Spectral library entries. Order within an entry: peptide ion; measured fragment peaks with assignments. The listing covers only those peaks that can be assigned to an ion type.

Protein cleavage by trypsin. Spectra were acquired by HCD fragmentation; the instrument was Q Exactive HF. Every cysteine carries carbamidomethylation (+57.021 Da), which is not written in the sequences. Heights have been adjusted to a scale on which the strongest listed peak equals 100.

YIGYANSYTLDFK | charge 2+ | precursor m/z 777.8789
MZ 136.076; abundance 100; ann Imm-Y
MZ 249.159; abundance 56; ann a2
MZ 1278.602; abundance 38; ann y11
MZ 129.102; abundance 23; ann y1-18
MZ 292.129; abundance 21; ann internal-GYA
MZ 147.113; abundance 19; ann y1
MZ 1058.518; abundance 18; ann y9
MZ 277.156; abundance 9; ann b2
MZ 987.474; abundance 8; ann y8
MZ 294.182; abundance 8; ann y2
MZ 120.082; abundance 7; ann Imm-F
MZ 334.175; abundance 6; ann b3
MZ 130.087; abundance 5; ann y1-17
Confidence: 99%